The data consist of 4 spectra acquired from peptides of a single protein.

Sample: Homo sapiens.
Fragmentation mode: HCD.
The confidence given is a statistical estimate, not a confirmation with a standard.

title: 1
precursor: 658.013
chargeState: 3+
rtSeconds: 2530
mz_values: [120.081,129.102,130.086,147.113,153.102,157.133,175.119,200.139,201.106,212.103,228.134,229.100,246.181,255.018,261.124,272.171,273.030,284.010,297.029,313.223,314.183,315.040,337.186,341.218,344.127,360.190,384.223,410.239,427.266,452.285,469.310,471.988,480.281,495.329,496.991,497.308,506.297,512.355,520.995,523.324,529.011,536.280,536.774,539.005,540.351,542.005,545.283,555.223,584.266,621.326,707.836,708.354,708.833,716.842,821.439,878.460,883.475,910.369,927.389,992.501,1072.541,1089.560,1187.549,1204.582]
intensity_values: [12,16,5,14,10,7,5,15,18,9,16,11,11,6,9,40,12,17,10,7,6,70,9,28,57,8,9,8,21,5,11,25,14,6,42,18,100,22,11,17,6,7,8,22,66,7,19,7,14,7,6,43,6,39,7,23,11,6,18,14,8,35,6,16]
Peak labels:
147.113 → y1 +K
246.181 → y2 +V
506.297 → y4 +PY
621.326 → y5 +D
708.354 → y6 +S
821.439 → y7 +L
878.460 → y8 +G
992.501 → y9 +N
1089.560 → y10 +P
545.283 → y10++
1204.582 → y11 +D
716.842 → y13++ +PM
200.139 → b2 +AK
314.183 → b3 +N
427.266 → b4 +L
540.351 → b5 +I
883.475 → b8 +PMD
129.102 → y1-H2O
130.086 → y1-NH3
1072.541 → y10-NH3
536.280 → y10-H2O++
536.774 → y10-NH3++
1187.549 → y11-NH3
707.836 → y13-H2O++
410.239 → b4-NH3
523.324 → b5-NH3
512.355 → a5
201.106 → PM-CO internal
212.103 → PN internal
228.134 → NL internal
229.100 → PM internal
261.124 → PY internal
341.218 → NLI internal
344.127 → PMD internal
360.190 → PYV internal
469.310 → KNLI internal
555.223 → PMDPN internal
584.266 → PNGLSD internal
Possible identities:
#1 AKNLIPMDPNGLSDPYVK	almost certain, 99%

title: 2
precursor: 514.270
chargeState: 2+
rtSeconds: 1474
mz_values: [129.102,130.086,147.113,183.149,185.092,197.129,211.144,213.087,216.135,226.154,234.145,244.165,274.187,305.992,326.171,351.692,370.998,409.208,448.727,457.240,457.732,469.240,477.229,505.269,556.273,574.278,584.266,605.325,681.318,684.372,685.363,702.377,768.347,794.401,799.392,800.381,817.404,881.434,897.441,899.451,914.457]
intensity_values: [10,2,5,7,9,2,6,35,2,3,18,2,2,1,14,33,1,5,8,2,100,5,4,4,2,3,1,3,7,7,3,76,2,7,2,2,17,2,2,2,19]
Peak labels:
147.113 → y1 +K
234.145 → y2 +S
477.229 → y4 +NE
605.325 → y5 +K
702.377 → y6 +P
351.692 → y6++
817.404 → y7 +D
409.208 → y7++
914.457 → y8 +P
457.732 → y8++
211.144 → b2 +IP
326.171 → b3 +D
794.401 → b7
881.434 → b8 +S
129.102 → y1-H2O
130.086 → y1-NH3
216.135 → y2-H2O
684.372 → y6-H2O
799.392 → y7-H2O
800.381 → y7-NH3
448.727 → y8-H2O++
183.149 → a2
505.269 → precursor-H2O++
185.092 → PD-CO internal
213.087 → PD internal
226.154 → PK internal
469.240 → PKNE internal
556.273 → PKNES internal
681.318 → PDPKNE internal
Possible identities:
#1 IPDPKNESK	highly likely, 90%

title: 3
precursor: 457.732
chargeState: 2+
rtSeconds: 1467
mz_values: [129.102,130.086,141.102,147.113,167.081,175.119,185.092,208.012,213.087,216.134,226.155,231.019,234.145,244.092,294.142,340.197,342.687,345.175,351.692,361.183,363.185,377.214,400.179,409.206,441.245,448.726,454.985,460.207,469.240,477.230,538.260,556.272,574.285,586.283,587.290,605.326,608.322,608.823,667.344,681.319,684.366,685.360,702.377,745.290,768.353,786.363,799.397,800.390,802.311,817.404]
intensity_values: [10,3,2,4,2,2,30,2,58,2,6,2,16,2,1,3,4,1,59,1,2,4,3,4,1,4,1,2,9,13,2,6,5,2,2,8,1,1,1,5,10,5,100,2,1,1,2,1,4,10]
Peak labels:
147.113 → y1 +K
234.145 → y2 +S
363.185 → y3 +E
477.230 → y4 +N
605.326 → y5 +K
702.377 → y6 +P
351.692 → y6++
817.404 → y7 +D
409.206 → y7++
213.087 → b2 +PD
681.319 → b6
768.353 → b7 +S
129.102 → y1-H2O
130.086 → y1-NH3
216.134 → y2-H2O
345.175 → y3-H2O
460.207 → y4-NH3
684.366 → y6-H2O
342.687 → y6-H2O++
799.397 → y7-H2O
185.092 → a2
448.726 → precursor-H2O++
226.155 → PK internal
244.092 → NE internal
340.197 → PKN internal
469.240 → PKNE internal
556.272 → PKNES internal
Possible identities:
#1 PDPKNESK	almost certain, 99%

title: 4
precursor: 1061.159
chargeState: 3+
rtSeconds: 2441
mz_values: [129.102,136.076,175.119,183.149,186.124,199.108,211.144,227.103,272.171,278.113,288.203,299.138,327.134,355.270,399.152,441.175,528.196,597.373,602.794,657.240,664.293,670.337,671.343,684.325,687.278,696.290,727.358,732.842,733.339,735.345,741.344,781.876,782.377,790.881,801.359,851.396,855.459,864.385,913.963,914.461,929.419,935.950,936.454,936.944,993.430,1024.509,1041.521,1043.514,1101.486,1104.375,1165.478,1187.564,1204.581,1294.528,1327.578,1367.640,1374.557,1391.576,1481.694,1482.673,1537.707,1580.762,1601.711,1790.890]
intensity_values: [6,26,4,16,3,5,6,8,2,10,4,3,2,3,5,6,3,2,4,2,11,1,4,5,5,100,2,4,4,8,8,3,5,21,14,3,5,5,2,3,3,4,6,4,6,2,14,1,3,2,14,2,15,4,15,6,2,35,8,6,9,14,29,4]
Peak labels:
175.119 → y1 +R
288.203 → y2 +L
735.345 → y6
864.385 → y7 +E
993.430 → y8 +E
1165.478 → y10 +GD
1294.528 → y11 +E
1391.576 → y12 +P
696.290 → y12++
1601.711 → y14 +PI
801.359 → y14++
355.270 → b3 +KLL
597.373 → b5 +NQ
855.459 → b7 +EE
1041.521 → b9 +GE
1204.581 → b10 +Y
602.794 → b10++
1367.640 → b11 +Y
684.325 → b11++
1481.694 → b12 +N
741.344 → b12++
1580.762 → b13 +V
790.881 → b13++
1790.890 → b15 +PI
671.343 → y6-CH4SO
1101.486 → y10-CH4SO
1327.578 → y12-CH4SO
1374.557 → y12-NH3
664.293 → y12-CH4SO++
687.278 → y12-H2O++
1537.707 → y14-CH4SO
1187.564 → b10-NH3
732.842 → b12-NH3++
781.876 → b13-H2O++
782.377 → b13-NH3++
183.149 → PI-CO internal
199.108 → PE-CO internal
211.144 → PI internal
227.103 → PE internal
278.113 → YN internal
299.138 → YY-CO internal
327.134 → YY internal
399.152 → PEGD internal
441.175 → YYN internal
528.196 → PEGDE internal
657.240 → PEGDEE internal
136.076 → Imm-Y
733.339 → b12-NH3++ isotope
Possible identities:
#1 KLLNQEEGEYYNVPIPEGDEEGNM(ox)ELR	almost certain, 99%

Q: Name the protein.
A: Protein kinase C alpha type (PRKCA, P17252).

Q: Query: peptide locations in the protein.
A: AKNLIPMDPNGLSDPYVK (180-197), IPDPKNESK (201-209), PDPKNESK (202-209), KLLNQEEGEYYNVPIPEGDEEGNMELR (276-302).

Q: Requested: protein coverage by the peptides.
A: 8% of the protein: 54 of 672 residues.